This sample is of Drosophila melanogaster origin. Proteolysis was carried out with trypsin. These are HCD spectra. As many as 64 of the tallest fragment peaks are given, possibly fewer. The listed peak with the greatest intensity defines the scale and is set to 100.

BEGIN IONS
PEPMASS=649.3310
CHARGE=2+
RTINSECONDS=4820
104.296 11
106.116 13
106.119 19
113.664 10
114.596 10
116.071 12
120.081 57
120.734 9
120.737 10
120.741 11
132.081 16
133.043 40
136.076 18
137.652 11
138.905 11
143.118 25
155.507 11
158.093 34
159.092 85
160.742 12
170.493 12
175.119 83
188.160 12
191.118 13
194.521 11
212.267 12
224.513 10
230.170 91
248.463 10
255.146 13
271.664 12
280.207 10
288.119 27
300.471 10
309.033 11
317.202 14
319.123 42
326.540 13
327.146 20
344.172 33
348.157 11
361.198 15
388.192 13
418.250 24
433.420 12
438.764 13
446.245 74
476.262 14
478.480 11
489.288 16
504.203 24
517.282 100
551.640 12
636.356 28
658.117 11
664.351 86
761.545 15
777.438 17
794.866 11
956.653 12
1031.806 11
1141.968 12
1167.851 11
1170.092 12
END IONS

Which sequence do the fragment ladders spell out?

Precursor: m/z 649.3310; charge: 2+; neutral mass: 1296.647 Da.

Reading from the N-terminal end, the b series starts at a proton (1.007):
b1 317.202: +316.195 = S with the terminal +229.16
b2 446.245: +129.043 = E
b3 517.282: +71.037 = A
b4 664.351: +147.069 = F
b5 777.438: +113.087 = L/I
The whole peptide (MH+ - H2O) lies 502.21 above the last b ion, matching residues not identified by this step

The steps fix (+229.16)-SEAFL<502.21>, where a mass stands for residues that they leave open. Mass does not tell L from I, so L stands for either.

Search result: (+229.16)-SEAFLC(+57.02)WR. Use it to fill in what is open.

502.21: C(+57.02)WR, 502.211 by calculation
Peptide mass: 1296.649 Da (calculated).

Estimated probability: 0.99
Annotated peaks:
120.081,imm F
133.043,imm C(cam)
158.093,y_1-NH3
159.092,imm W
175.119,y_1
230.170,whole tag
317.202,b_1
344.172,y_2-NH3
348.157,internal EAF
361.198,y_2
418.250,a_2
446.245,b_2
489.288,a_3
504.203,y_3-NH3
517.282,b_3
636.356,a_4
664.351,b_4
777.438,b_5